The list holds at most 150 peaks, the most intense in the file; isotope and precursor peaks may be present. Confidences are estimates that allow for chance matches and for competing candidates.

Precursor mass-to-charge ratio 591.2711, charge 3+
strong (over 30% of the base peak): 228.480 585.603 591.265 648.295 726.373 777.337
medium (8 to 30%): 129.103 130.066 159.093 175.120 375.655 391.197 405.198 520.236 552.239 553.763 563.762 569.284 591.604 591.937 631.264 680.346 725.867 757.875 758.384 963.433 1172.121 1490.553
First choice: ERHEKEWEQESER
Match confidence: firm, 99%
Competing matches: none close
Modifications: none
Chemical formula: C73H110N24O28
Theoretical neutral mass: 1770.7921 Da
Matched intensity: 39%
Bond coverage: 7 of 12
Source protein: PHD finger protein 3 (PHF3, Q92576)
Position in protein: 1933-1945
Organism: Homo sapiens
Observed mass: 1770.791 Da
Stretches of unproven order: E1-K5, S11-E12
Ion assignments:
imm W 159.093
y1 175.120
y3 391.197
b6²⁺ 405.198
y4 520.236
b8-H2O²⁺ 553.763
precursor-NH3³⁺ 585.603
y5-NH3 631.264
y5 648.295
b5 680.346
y6 777.337

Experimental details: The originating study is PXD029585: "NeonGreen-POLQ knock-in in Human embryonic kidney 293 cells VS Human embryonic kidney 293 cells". Biological source: Homo sapiens. Recorded for this sample: strain: HEK-293T; material: nuclear extract; extract: mNeonGreen-Trap immunoprecipitation. enzyme=trypsin. Peptides were fragmented with HCD and the spectra were recorded on Orbitrap Exploris 480.